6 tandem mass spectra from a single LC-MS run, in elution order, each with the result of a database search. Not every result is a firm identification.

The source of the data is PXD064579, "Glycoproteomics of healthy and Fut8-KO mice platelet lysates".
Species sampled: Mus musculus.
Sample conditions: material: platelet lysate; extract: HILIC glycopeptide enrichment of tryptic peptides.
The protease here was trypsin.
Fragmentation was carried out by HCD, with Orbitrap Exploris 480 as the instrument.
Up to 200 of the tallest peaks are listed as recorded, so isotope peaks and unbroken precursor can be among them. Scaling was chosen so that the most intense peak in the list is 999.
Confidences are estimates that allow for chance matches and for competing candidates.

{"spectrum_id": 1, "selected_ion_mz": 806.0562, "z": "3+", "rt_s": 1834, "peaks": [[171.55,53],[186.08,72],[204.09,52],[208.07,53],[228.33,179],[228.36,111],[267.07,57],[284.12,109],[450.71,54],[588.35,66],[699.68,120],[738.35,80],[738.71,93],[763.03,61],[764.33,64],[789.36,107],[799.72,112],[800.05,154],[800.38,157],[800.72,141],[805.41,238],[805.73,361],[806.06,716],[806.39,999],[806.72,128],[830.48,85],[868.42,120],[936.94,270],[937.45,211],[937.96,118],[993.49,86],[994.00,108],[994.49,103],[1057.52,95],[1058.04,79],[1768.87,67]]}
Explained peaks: b(3)-H2O (284.12), y(6) (588.35), precursor-H2O^3 (799.72), precursor-H2O^3 isotope (800.05), precursor-H2O^3 2nd isotope (800.38), precursor-H2O^3 3rd isotope (800.72), precursor^3 (805.73), precursor^3 isotope (806.06), precursor^3 2nd isotope (806.39), precursor^3 3rd isotope (806.72), y(8) (830.48), y(16)^2 (868.42), y(17)^2 (936.94), y(17)^2 isotope (937.45), y(18)^2 (993.49), y(18)^2 isotope (994.00), y(18)^2 2nd isotope (994.49), y(19)^2 (1057.52)
Best hit: DSVQIHDTTGKDC(+57.02)QEIANKGAK via the M+1 peak
Confidence in the match: 90%
Also possible: none
PTMs: carbamidomethylation on C13; Organism: Mus musculus; Neutral mass: 2415.147 Da (M+1 peak)

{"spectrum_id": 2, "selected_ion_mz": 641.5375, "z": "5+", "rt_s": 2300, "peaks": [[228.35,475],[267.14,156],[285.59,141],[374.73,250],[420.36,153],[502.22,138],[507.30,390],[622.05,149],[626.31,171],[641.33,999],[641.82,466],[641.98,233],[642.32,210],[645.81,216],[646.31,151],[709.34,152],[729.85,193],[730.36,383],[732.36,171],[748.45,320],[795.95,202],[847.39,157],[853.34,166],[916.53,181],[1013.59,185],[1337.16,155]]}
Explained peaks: y(7)^2 (374.73), y(10)^2 (507.30), b(15)^2 (645.81), b(15)^2 isotope (646.31), b(17)^2 (729.85), y(7) (748.45), y(17)^2 (795.95), y(9) (916.53), y(10) (1013.59)
Best hit: GGHNKISPSGPGGSGPAPGPGPASPAPPAPPPRGPK via the M+1 peak
Confidence in the match: 60%
Also possible: none
Neutral mass: 3202.651 Da (M+1 peak)

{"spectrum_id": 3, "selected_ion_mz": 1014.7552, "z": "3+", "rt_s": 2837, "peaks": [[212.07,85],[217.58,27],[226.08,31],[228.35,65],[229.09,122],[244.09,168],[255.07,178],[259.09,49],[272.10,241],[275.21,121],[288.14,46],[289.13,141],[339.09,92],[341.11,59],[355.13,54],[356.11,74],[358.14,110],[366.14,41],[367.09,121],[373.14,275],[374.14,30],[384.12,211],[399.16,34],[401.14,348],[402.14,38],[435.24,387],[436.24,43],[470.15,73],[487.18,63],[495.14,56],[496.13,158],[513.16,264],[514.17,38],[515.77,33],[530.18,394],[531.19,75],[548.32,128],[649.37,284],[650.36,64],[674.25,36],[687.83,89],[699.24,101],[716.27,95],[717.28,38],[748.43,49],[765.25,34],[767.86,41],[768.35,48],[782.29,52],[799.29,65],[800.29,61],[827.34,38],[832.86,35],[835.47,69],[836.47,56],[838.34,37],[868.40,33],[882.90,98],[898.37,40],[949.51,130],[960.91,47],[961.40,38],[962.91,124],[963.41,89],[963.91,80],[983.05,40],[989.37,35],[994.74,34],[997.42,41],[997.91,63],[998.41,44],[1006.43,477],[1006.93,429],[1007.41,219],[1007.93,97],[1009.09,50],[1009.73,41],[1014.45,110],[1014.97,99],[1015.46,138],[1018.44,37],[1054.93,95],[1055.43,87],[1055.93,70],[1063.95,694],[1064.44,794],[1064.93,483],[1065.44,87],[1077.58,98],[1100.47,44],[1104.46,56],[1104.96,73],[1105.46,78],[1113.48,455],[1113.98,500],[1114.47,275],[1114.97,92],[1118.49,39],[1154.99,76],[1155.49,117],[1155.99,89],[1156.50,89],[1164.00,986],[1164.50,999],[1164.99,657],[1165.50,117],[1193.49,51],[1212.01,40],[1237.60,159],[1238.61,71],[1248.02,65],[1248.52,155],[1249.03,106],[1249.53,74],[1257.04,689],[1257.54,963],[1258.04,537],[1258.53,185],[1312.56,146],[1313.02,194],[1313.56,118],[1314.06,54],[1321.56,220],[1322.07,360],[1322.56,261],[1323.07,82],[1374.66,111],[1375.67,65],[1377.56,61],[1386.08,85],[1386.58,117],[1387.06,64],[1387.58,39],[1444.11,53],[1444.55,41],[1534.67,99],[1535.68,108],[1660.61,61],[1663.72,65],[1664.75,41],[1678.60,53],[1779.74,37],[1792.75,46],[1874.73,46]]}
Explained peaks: internal-NE-H2O (226.08), internal-NE (244.09), b(2)-NH3 (255.07), internal-EE (259.09), b(2) (272.10), y(2) (275.21), internal-WT (288.14), internal-C(+57.02)K (289.13), internal-NEE-H2O (355.13), internal-NEE (373.14), internal-NEE isotope (374.14), b(3)-NH3 (384.12), b(3) (401.14), b(3) isotope (402.14), y(3) (435.24), y(3) isotope (436.24), b(4)-NH3 (513.16), b(4) (530.18), b(4) isotope (531.19), y(4) (548.32), y(5) (649.37), y(11)^2 (687.83), b(5)-NH3 (699.24), b(5) (716.27), y(6) (748.43), y(12)^2 (767.86), y(12)^2 isotope (768.35), b(6)-H2O (799.29), b(6)-H2O isotope (800.29), y(7) (835.47), y(7) isotope (836.47), y(14)^2 (882.90), b(7)-H2O (898.37), y(8) (949.51), y(15)^2 (962.91), y(15)^2 isotope (963.41), y(15)^2 2nd isotope (963.91), y(16)-H2O^2 (997.42), y(16)-NH3^2 (997.91), y(16)-NH3^2 isotope (998.41), y(16)^2 (1006.43), y(16)^2 isotope (1006.93), precursor-NH3^3 (1009.09), y(17)-H2O^2 (1054.93), y(17)-H2O^2 isotope (1055.43), y(17)^2 (1063.95), y(9) (1077.58), y(18)-H2O^2 (1104.46), y(18)-H2O^2 isotope (1104.96), y(18)-H2O^2 2nd isotope (1105.46), y(18)^2 (1113.48), y(18)^2 isotope (1113.98), y(18)^2 2nd isotope (1114.47), y(18)^2 3rd isotope (1114.97), y(19)-H2O^2 (1154.99), y(19)-H2O^2 isotope (1155.49), y(19)-H2O^2 2nd isotope (1155.99), y(19)-H2O^2 3rd isotope (1156.50), y(19)^2 (1164.00), y(19)^2 isotope (1164.50), y(19)^2 2nd isotope (1164.99), y(19)^2 3rd isotope (1165.50), y(10) (1237.60), y(10) isotope (1238.61), y(20)-H2O^2 (1248.02), y(20)-NH3^2 (1248.52), y(20)-NH3^2 isotope (1249.03), y(20)-NH3^2 2nd isotope (1249.53), y(20)^2 (1257.04), y(20)^2 isotope (1257.54), y(20)^2 2nd isotope (1258.04), y(21)-H2O^2 (1312.56), y(21)^2 (1321.56), y(21)^2 isotope (1322.07), y(11) (1374.66), y(11) isotope (1375.67), y(22)-NH3^2 (1377.56), y(22)^2 (1386.08), y(22)^2 isotope (1386.58), y(12) (1534.67), y(12) isotope (1535.68), y(13) (1663.72)
Best hit: (+43.01)-NNEEWTVDSC(+57.02)TEC(+57.02)HC(+57.02)QNSVTIC(+57.02)KK
Confidence in the match: 75%
Also possible: none
Neutral mass: 3041.244 Da

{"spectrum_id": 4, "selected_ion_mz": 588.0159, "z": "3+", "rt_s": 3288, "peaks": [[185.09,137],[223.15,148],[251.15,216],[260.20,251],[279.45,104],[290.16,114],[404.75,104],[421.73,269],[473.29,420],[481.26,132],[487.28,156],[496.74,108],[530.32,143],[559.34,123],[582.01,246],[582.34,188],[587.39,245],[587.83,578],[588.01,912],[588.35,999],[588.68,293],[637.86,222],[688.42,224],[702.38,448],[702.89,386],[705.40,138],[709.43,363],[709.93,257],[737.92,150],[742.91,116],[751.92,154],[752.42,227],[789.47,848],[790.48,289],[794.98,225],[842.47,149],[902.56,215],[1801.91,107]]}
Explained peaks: internal-IH-CO (223.15), internal-IH (251.15), y(2) (260.20), b(8)-H2O^2 (421.73), b(9)^2 (487.28), precursor-H2O^3 (582.01), precursor-H2O^3 isotope (582.34), precursor^3 (588.01), b(12)^2 (637.86), y(6) (688.42), b(13)^2 (702.38), b(13)^2 isotope (702.89), b(7)-H2O (705.40), y(12)^2 (709.43), y(12)^2 isotope (709.93), b(14)-H2O^2 (742.91), b(14)^2 (751.92), b(14)^2 isotope (752.42), y(7) (789.47), y(7) isotope (790.48), b(8)-H2O (842.47), y(8) (902.56)
Best hit: SSGIHLKHITSLEVIK
Confidence in the match: 90%
Also possible: none
PTMs: none; Mass error: +6.2 ppm; Organism: Mus musculus; Neutral mass: 1761.026 Da

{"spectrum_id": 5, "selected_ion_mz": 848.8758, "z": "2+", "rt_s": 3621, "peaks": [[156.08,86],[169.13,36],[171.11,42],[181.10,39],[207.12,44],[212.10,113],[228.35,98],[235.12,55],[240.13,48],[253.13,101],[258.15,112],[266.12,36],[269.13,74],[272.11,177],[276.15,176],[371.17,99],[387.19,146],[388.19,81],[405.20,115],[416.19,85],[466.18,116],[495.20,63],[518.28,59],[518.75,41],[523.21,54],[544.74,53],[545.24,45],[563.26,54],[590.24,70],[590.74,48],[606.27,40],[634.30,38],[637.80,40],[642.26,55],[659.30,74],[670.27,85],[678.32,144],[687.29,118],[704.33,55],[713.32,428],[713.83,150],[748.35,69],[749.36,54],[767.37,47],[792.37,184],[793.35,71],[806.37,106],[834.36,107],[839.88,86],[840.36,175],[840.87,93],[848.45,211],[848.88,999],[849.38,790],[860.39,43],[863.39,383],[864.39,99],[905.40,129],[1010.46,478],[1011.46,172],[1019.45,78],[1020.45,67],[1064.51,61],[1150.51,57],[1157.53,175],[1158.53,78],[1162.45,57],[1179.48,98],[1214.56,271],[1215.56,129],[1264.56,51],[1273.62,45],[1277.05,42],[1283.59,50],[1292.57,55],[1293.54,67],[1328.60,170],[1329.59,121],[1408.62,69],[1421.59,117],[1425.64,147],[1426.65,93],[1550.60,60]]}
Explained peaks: internal-PN (212.10), y(2)-H2O (258.15), internal-PNG (269.13), b(2) (272.11), y(2) (276.15), y(3)-H2O (387.19), y(3)-H2O isotope (388.19), y(3) (405.20), internal-PNGF (416.19), b(4)-NH3 (466.18), y(4) (518.28), b(5)-NH3 (523.21), internal-PNGFF (563.26), b(10)^2 (590.24), b(10)^2 isotope (590.74), internal-PNGFFA (634.30), a(6) (659.30), b(6)-NH3 (670.27), y(5) (678.32), b(6) (687.29), y(12)-H2O^2 (704.33), y(12)^2 (713.32), y(12)^2 isotope (713.83), y(6) (792.37), a(7) (806.37), b(7) (834.36), precursor-H2O^2 (839.88), precursor-NH3^2 (840.36), precursor^2 (848.88), precursor^2 isotope (849.38), y(7) (863.39), b(8) (905.40), y(8) (1010.46), y(8) isotope (1011.46), b(9) (1019.45), b(9) isotope (1020.45), y(9) (1157.53), y(9) isotope (1158.53), b(10)-NH3 (1162.45), b(10) (1179.48), y(10) (1214.56), y(10) isotope (1215.56), a(11) (1264.56), b(11) (1292.57), y(11) (1328.60), y(11) isotope (1329.59), y(12)-NH3 (1408.62), b(12) (1421.59), y(12) (1425.64), y(12) isotope (1426.65)
Best hit: C(+39.99)KPNGFFANC(+57.02)IEEK
Confidence in the match: 75%
Also possible: none
Neutral mass: 1695.737 Da

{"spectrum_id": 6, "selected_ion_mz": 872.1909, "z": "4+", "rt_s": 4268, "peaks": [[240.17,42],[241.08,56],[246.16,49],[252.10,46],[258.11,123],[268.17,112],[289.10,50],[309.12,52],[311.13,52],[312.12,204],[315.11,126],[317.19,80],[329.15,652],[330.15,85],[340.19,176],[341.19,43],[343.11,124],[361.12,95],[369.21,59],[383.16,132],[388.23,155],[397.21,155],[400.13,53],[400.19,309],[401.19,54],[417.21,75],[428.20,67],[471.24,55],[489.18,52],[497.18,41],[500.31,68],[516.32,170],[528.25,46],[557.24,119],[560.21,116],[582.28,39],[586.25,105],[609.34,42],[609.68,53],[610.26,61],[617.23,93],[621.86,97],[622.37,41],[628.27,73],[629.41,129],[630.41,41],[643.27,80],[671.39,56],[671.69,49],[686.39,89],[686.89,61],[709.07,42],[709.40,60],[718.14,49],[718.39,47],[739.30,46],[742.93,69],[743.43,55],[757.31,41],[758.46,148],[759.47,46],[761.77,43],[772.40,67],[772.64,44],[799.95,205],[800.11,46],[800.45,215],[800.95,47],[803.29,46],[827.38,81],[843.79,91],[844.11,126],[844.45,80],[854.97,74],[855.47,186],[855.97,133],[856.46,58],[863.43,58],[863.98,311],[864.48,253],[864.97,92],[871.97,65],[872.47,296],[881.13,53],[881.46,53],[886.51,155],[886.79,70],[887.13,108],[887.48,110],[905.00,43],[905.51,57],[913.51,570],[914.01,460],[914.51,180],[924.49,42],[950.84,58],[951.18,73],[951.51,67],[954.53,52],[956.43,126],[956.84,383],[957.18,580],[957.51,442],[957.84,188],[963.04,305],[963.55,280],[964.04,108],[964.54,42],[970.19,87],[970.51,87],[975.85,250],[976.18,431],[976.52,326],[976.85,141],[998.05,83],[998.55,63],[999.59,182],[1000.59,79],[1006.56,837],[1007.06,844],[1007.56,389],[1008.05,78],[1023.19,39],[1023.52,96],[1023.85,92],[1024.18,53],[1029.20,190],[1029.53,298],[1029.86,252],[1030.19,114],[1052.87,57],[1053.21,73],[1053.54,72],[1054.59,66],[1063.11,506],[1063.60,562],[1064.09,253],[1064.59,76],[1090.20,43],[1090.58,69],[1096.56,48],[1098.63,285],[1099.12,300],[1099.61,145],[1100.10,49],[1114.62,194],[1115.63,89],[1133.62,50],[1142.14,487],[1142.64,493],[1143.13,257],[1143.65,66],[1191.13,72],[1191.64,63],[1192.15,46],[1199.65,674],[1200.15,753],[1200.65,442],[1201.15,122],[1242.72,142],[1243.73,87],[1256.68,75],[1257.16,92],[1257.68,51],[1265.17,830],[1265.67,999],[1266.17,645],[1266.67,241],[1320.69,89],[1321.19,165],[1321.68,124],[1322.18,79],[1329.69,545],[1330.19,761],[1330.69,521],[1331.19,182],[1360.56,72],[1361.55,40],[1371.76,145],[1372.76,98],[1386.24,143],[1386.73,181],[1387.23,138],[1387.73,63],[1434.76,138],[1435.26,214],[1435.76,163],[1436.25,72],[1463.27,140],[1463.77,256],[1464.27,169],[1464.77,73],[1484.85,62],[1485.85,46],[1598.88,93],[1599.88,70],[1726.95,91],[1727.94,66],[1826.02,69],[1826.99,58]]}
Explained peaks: y(2) (246.16), internal-QE (258.11), internal-GPL (268.17), internal-AC(+57.02)G (289.10), b(3)-H2O (311.13), b(3)-NH3 (312.12), internal-C(+57.02)GP (315.11), y(3) (317.19), b(3) (329.15), b(3) isotope (330.15), internal-PLE (340.19), internal-PLE isotope (341.19), internal-EAC(+57.02)-H2O (343.11), internal-EAC(+57.02) (361.12), b(4)-NH3 (383.16), y(4) (388.23), internal-GPLE (397.21), b(4) (400.19), internal-C(+57.02)GPL (428.20), internal-QEAC(+57.02) (489.18), y(9)^2 (500.31), y(5) (516.32), b(5) (560.21), internal-PLEMD (586.25), y(16)^3 (609.34), y(16)^3 isotope (609.68), b(6) (617.23), y(11)^2 (621.86), y(11)^2 isotope (622.37), y(6) (629.41), y(6) isotope (630.41), y(18)^3 (671.39), y(12)^2 (686.39), y(19)^3 (709.07), y(19)^3 isotope (709.40), y(13)^2 (742.93), y(13)^2 isotope (743.43), y(7) (758.46), y(7) isotope (759.47), y(21)^3 (761.77), y(14)^2 (799.95), y(22)^3 (800.11), y(22)^3 isotope (800.45), b(8) (827.38), y(23)^3 (843.79), y(23)^3 isotope (844.11), y(23)^3 2nd isotope (844.45), y(15)-H2O^2 (854.97), y(15)-NH3^2 (855.47), y(15)-NH3^2 isotope (855.97), y(15)-NH3^2 2nd isotope (856.46), y(15)^2 (863.98), y(15)^2 isotope (864.48), y(15)^2 2nd isotope (864.97), y(8) (886.51), y(24)^3 (886.79), y(16)-NH3^2 (905.00), y(16)-NH3^2 isotope (905.51), y(16)^2 (913.51), y(16)^2 isotope (914.01), y(16)^2 2nd isotope (914.51), y(25)^3 (924.49), y(17)-NH3^2 (954.53), b(9) (956.43), y(26)^3 (956.84), y(26)^3 isotope (957.18), y(26)^3 2nd isotope (957.51), y(26)^3 3rd isotope (957.84), y(17)^2 (963.04), y(17)^2 isotope (963.55), y(17)^2 2nd isotope (964.04), y(17)^2 3rd isotope (964.54), y(27)^3 (975.85), y(27)^3 isotope (976.18), y(27)^3 2nd isotope (976.52), y(27)^3 3rd isotope (976.85), y(18)-NH3^2 (998.05), y(18)-NH3^2 isotope (998.55), y(9) (999.59), y(9) isotope (1000.59), y(18)^2 (1006.56), y(18)^2 isotope (1007.06), y(18)^2 2nd isotope (1007.56), y(28)^3 (1029.20), y(28)^3 isotope (1029.53), y(28)^3 2nd isotope (1029.86), y(28)^3 3rd isotope (1030.19), y(29)^3 (1052.87), y(29)^3 isotope (1053.21), y(29)^3 2nd isotope (1053.54), y(19)-NH3^2 (1054.59), y(19)^2 (1063.11), y(19)^2 isotope (1063.60), y(20)^2 (1098.63), y(20)^2 isotope (1099.12), y(10) (1114.62), y(10) isotope (1115.63), y(21)-NH3^2 (1133.62), y(21)^2 (1142.14), y(21)^2 isotope (1142.64), y(21)^2 2nd isotope (1143.13), y(22)-NH3^2 (1191.13), y(22)-NH3^2 isotope (1191.64), y(22)-NH3^2 2nd isotope (1192.15), y(22)^2 (1199.65), y(22)^2 isotope (1200.15), y(22)^2 2nd isotope (1200.65), y(22)^2 3rd isotope (1201.15), y(11) (1242.72), y(11) isotope (1243.73), y(23)-NH3^2 (1256.68), y(23)^2 (1265.17), y(23)^2 isotope (1265.67), y(23)^2 2nd isotope (1266.17), y(23)^2 3rd isotope (1266.67), y(24)-H2O^2 (1320.69), y(24)-NH3^2 (1321.19), y(24)-NH3^2 isotope (1321.68), y(24)-NH3^2 2nd isotope (1322.18), y(24)^2 (1329.69), y(24)^2 isotope (1330.19), y(24)^2 2nd isotope (1330.69), y(24)^2 3rd isotope (1331.19), b(13) (1360.56), y(12) (1371.76), y(12) isotope (1372.76), y(25)^2 (1386.24), y(25)^2 isotope (1386.73), y(25)^2 2nd isotope (1387.23), y(25)^2 3rd isotope (1387.73), y(26)^2 (1434.76), y(26)^2 isotope (1435.26), y(26)^2 2nd isotope (1435.76), y(26)^2 3rd isotope (1436.25), y(27)^2 (1463.27), y(27)^2 isotope (1463.77), y(27)^2 2nd isotope (1464.27), y(27)^2 3rd isotope (1464.77), y(13) (1484.85), y(13) isotope (1485.85), y(14) (1598.88), y(14) isotope (1599.88), y(15) (1726.95), y(16) (1826.02)
Best hit: AQEAC(+57.02)GPLEMDSALSVVQNLEKDLQEIKAAAR via the M+1 peak
Confidence in the match: 99%
Also possible: none
PTMs: carbamidomethylation on C5; Organism: Mus musculus; Neutral mass: 3484.734 Da (M+1 peak)